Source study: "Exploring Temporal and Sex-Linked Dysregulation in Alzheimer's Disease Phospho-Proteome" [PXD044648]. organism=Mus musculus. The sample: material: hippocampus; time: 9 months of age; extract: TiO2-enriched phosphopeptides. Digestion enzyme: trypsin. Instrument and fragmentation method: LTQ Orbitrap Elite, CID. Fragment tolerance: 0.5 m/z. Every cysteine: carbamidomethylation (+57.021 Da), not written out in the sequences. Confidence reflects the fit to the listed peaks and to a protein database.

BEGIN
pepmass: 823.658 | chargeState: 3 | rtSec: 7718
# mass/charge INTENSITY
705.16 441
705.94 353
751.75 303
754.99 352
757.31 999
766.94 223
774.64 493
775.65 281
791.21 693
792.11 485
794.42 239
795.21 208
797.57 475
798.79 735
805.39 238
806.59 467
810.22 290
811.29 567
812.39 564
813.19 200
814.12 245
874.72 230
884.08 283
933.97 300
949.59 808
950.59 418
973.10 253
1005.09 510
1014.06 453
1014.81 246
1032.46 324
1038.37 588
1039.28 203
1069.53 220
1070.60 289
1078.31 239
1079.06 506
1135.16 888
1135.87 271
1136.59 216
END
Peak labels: y7 at 973.10, y11 2+ at 705.16, y12 2+ at 754.99, y14 2+ at 884.08, y15 2+ at 949.59, y16 2+ at 1014.06, y17 2+ at 1078.31, y18 2+ at 1135.16, y18 3+ at 757.31, y17-H2O 2+ at 1069.53, parent-H3PO4 3+ at 791.21
Matches:
- AELEEMEEVHPSDEEEEET[+79.9663]K (prob. 0.45)
- AELEEMEEVHPS[+79.9663]DEEEEETK (prob. 0.45)